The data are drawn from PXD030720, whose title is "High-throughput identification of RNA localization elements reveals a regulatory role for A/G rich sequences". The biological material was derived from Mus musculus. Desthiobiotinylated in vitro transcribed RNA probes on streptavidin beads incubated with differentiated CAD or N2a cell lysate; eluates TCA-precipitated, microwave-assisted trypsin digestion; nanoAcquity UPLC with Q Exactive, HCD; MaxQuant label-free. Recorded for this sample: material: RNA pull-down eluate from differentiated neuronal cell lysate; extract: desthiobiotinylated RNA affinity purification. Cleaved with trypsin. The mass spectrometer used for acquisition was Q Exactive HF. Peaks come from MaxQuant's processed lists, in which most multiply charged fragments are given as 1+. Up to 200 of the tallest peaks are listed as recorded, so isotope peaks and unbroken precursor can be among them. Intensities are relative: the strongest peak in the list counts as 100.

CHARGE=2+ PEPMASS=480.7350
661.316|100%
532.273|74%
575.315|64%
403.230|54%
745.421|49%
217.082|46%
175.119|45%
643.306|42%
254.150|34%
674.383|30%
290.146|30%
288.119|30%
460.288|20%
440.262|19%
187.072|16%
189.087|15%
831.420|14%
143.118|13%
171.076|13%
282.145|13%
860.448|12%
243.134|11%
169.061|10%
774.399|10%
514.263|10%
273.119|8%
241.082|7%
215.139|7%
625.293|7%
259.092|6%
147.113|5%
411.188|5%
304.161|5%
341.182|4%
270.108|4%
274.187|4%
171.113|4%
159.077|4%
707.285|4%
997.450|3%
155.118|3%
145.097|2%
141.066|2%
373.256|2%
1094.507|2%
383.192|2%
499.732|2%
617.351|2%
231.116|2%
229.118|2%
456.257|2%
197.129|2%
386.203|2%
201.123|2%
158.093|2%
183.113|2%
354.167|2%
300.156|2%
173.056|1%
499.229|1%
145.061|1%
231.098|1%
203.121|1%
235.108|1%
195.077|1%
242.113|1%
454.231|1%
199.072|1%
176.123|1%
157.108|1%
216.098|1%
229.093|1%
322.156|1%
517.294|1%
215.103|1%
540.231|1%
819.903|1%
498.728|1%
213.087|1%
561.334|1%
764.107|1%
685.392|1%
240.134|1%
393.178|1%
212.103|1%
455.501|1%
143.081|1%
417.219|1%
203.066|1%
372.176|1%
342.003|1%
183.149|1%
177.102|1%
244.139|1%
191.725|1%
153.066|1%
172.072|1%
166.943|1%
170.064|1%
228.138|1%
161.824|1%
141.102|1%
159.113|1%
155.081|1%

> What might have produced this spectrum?
EGIEEIDR
Probability correct: 0.99

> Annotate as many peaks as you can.
y(1) = 175.12 | y(2) = 290.15 | y(3) = 403.23 | y(4) = 532.27 | y(5) = 661.32 | y(6) = 774.40 | y(7) = 831.42 | b(2) = 187.07 | b(3) = 300.16 | y(1)-H2O = 157.11 | y(1)-NH3 = 158.09 | y(2)-NH3 = 273.12 | y(3)-NH3 = 386.20 | y(4)-H2O = 514.26 | y(5)-H2O = 643.31 | y(5)-H2O++ = 322.16 | b(2)-H2O = 169.06 | b(3)-H2O = 282.15 | b(4)-H2O = 411.19 | b(5)-H2O = 540.23 | a(2) = 159.08 | internal-GI-CO = 143.12 | internal-GI = 171.11 | internal-ID-CO = 201.12 | internal-IE-CO = 215.14 | internal-ID = 229.12 | internal-EE-CO = 231.10 | internal-EE-H2O = 241.08 | internal-IE = 243.13 | internal-EE = 259.09 | internal-IEE-H2O = 354.17 | internal-IEE = 372.18 | b(2)-H2O isotope = 170.06 | y(1) isotope = 176.12 | internal-IE isotope = 244.14

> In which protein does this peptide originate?
Pre-mRNA-splicing factor 38B (Prpf38b, Q80SY5), residues 247 to 254.